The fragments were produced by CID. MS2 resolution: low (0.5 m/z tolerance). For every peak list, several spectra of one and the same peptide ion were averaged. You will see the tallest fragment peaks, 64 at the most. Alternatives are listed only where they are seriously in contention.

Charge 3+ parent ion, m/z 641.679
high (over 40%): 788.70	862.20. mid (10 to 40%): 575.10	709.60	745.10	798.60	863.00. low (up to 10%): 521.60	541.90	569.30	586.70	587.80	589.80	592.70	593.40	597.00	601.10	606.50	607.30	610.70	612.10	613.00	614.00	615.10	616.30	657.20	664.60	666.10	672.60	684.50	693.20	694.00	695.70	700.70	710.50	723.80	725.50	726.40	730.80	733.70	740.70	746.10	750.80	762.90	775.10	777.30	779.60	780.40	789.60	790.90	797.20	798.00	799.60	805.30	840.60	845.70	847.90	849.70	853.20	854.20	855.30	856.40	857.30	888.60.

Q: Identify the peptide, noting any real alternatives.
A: SLFSASFTTQKPELPAAK 99%

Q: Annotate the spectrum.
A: 575.10 is y16+++ or b6-H2O+ | 709.60 is y13++ | 725.50 is y7+ | 726.40 is y7+ 13C | 745.10 is y14++ | 788.70 is y15++ | 862.20 is y16++

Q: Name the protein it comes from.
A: Nucleoporin nup60 (nup60, O74500), residues 612 to 629.